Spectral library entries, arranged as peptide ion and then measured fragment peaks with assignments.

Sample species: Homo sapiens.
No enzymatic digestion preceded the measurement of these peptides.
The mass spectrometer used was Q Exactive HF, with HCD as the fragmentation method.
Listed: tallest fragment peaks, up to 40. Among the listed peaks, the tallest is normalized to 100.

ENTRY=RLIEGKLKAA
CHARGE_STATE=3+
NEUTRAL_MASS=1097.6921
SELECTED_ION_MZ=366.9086
m/z;abundance %;Ion
84.046;8.80;E-H2O immonium
84.082;45.61;K-NH3 immonium
86.098;54.88;L/I immonium
90.056;13.88;y1
102.056;18.76;E immonium
118.088;5.00;
129.104;76.42;
138.056;7.08;
139.059;7.81;
161.094;5.64;y2
168.067;5.66;
186.125;7.09;
201.045;33.01;
209.130;7.03;
219.056;22.62;
220.155;7.76;
242.188;8.21;
253.040;12.87;
270.195;20.43;b2
271.051;18.46;
273.047;13.65;
273.082;5.09;
285.012;5.47;
289.189;6.13;y3
294.200;13.43;y6++
302.107;5.58;
322.219;7.28;
331.029;8.36;
338.808;10.41;
340.824;5.75;
343.229;5.84;
348.913;6.52;
349.040;100.00;
349.063;13.21;
349.093;5.35;
355.284;7.79;a3
383.280;20.89;b3
402.276;6.33;y4
469.812;4.91;b8++
512.324;13.22;b4
$$$$
ID confidence: confident, 99%

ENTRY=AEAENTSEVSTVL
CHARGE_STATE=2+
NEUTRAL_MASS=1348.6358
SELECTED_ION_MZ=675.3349
m/z;abundance %;Ion
101.072;12.54;
102.056;31.49;E immonium
110.073;17.87;
120.082;15.06;
129.104;56.05;
132.103;66.02;y1
136.077;33.74;
153.067;23.21;
155.083;12.04;
171.078;15.54;
173.094;52.39;a2
173.130;25.90;internal TV-CO
197.130;20.70;
201.089;100.00;b2
201.125;30.27;internal TV
217.084;11.88;internal SE
231.172;67.97;y2
242.152;14.50;
243.136;64.21;
252.136;15.34;
265.120;12.23;
270.147;35.03;
272.126;24.76;b3
293.115;14.21;
401.170;15.10;b4
407.668;19.36;
488.700;15.60;
531.245;21.73;
616.263;16.69;b6
662.355;12.08;
685.281;14.81;b7-H2O
814.327;29.54;b8-H2O
815.316;28.83;b8-NH3
832.338;58.84;b8
862.345;12.70;
913.396;19.51;b9-H2O
914.383;18.57;b9-NH3
931.408;31.18;b9
976.391;40.50;
1083.470;16.03;
$$$$
ID confidence: confident, 99%